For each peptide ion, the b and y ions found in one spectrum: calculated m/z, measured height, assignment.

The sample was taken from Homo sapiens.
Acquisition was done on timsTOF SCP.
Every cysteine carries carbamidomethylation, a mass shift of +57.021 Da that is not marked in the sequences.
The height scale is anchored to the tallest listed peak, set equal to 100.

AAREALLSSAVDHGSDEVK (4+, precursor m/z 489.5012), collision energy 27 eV
BEGIN PEAKS
443.699,36 <y8++>
499.262,47 <b5>
572.267,100 <y11++>
612.346,61 <b6>
615.784,53 <y12++>
634.304,26 <y6>
672.326,24 <y13++>
886.390,31 <y8>
END PEAKS

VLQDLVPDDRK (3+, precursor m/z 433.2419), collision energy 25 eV
BEGIN PEAKS
315.664,100 <y5++>
341.218,30 <b3>
418.241,29 <y3>
456.245,40 <b4>
479.254,37 <y8++>
533.268,28 <y4>
543.283,50 <y9++>
569.329,53 <b5>
630.321,58 <y5>
729.389,36 <y6>
842.473,31 <y7>
957.500,4 <y8>
END PEAKS

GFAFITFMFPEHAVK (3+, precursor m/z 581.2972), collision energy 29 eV
BEGIN PEAKS
276.134,99 <b3>
317.218,48 <y3>
414.224,88 <y7++>
479.744,100 <y8++>
536.287,33 <b5>
553.279,89 <y9++>
583.320,81 <y5>
603.802,58 <y10++>
660.344,61 <y11++>
680.373,65 <y6>
733.879,72 <y12++>
827.441,73 <y7>
958.482,91 <y8>
1105.550,35 <y9>
END PEAKS

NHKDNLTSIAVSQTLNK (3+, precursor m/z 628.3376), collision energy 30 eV
BEGIN PEAKS
455.723,57 <b8++>
495.231,68 <b4>
512.265,100 <b9++>
547.783,50 <b10++>
704.863,60 <b13++>
789.446,58 <y7>
860.484,44 <y8>
868.950,53 <b16++>
1023.522,36 <b9>
END PEAKS

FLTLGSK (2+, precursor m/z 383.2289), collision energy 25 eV
BEGIN PEAKS
234.145,56 <y2>
291.166,39 <y3>
362.207,39 <b3>
404.250,41 <y4>
505.298,100 <y5>
618.382,72 <y6>
END PEAKS

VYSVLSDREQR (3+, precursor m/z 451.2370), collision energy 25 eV
BEGIN PEAKS
263.139,32 <b2>
303.178,33 <y2>
395.694,18 <y6++>
452.236,32 <y7++>
501.770,40 <y8++>
525.267,24 <b9++>
545.286,100 <y9++>
588.321,38 <y4>
626.818,53 <y10++>
END PEAKS

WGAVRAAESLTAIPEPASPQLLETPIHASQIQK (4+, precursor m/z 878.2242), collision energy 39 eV
BEGIN PEAKS
302.177,5 <y5++>
521.277,86 <b10++>
570.315,10 <b5>
571.801,57 <b11++>
607.320,49 <b12++>
712.388,67 <b7>
811.442,40 <y7>
841.432,25 <b8>
904.471,32 <b18++>
979.539,53 <y18++>
1092.587,100 <y20++>
1213.632,29 <b12>
END PEAKS

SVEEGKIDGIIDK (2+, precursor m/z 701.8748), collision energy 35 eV
BEGIN PEAKS
262.140,55 <y2>
316.150,73 <b3>
375.224,100 <y3>
445.193,66 <b4>
488.308,46 <y4>
502.214,48 <b5>
545.329,80 <y5>
660.356,45 <y6>
743.393,85 <b7>
773.440,52 <y7>
858.420,64 <b8>
901.535,80 <y8>
958.557,41 <y9>
1028.526,58 <b10>
1087.599,52 <y10>
1141.610,85 <b11>
1256.637,44 <b12>
END PEAKS